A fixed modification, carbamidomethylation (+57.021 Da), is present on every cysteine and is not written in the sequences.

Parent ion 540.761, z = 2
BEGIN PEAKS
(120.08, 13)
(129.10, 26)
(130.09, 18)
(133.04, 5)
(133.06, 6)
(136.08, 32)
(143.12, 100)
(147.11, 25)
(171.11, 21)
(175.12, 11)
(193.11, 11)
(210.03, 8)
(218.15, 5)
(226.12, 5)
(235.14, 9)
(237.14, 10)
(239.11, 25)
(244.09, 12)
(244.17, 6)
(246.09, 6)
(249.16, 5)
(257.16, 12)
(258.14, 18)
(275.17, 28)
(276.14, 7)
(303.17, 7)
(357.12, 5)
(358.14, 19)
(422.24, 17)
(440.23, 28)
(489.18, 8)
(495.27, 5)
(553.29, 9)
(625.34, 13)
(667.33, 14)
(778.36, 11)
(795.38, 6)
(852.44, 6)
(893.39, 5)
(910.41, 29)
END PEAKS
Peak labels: {"147.11": "y1 +K", "275.17": "y2 +Q", "422.24": "y3 +F", "553.29": "y4 +M", "667.33": "y5 +N", "795.38": "y6 +Q", "910.41": "y7 +D", "171.11": "b2 +GI", "129.10": "y1-H2O", "130.09": "y1-NH3", "257.16": "y2-H2O", "778.36": "y6-NH3", "893.39": "y7-NH3", "143.12": "a2", "258.14": "a3", "244.09": "int(DQ)", "246.09": "int(NM)", "276.14": "int(FQ)", "358.14": "int(DQN)", "489.18": "int(DQNM)", "120.08": "immonium F"}
Possible identities:
1. GIDQNMFQK [high, 99%]
Monoisotopic mass: 1079.5070 Da; Intensity explained: 66%; Bond coverage: 7 of 8; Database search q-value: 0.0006; Organism: Homo sapiens; Order not fixed by the main ion series: G1-I2

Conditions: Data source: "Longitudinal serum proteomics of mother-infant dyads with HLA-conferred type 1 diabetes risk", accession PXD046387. Taxonomy: Homo sapiens. Experimental condition: material: serum; clinical group: HLA-conferred type 1 diabetes risk. The peptides come from proteins digested with trypsin. MS2 spectra: HCD, acquired on Q Exactive HF.